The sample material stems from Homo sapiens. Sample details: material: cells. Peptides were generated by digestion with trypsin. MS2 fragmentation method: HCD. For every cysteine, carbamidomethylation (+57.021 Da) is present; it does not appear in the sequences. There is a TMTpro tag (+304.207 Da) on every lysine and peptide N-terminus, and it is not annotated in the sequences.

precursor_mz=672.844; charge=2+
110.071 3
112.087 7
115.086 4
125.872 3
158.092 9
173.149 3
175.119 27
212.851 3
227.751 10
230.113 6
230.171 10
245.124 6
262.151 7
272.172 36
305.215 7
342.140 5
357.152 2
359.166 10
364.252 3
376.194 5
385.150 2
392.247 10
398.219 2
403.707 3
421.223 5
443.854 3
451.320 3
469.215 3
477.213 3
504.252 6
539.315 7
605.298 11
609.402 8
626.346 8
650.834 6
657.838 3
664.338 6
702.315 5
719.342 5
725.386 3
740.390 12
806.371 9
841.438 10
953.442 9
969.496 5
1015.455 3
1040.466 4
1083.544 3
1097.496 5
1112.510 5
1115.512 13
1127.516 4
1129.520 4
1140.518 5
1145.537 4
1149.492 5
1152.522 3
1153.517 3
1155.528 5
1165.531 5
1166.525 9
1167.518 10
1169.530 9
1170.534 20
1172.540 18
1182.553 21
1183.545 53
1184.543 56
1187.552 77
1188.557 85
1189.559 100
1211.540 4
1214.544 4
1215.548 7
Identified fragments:
175.119,y1
740.390,b4
605.298,y5
359.166,y3-NH3
841.438,b5
392.247,b1
158.092,y1-NH3
953.442,y8
806.371,y7
626.346,b3
305.215,tag ion
262.151,y2
539.315,b2
112.087,imm. R-NH3
245.124,y2-NH3
664.338,precursor-NH3^2+
504.252,y4
376.194,y3
969.496,b6
719.342,y6
702.315,y6-NH3
364.252,a1
1083.544,b7
Sequence: SFSNTQNSR
How sure: confident
Other candidates: none
Modifications: only the fixed ones; Elemental formula: C49[13C]7H90N16[15N]2O20; Theoretical neutral mass: 1343.6754 Da; Intensity explained: 22%; Cleavages seen: 8 of 8; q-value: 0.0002; Protein: Serine/threonine-protein kinase Nek3 (NEK3, P51956); Protein positions: 40-48; Protein's organism: Homo sapiens; Precursor neutral mass: 1343.673 Da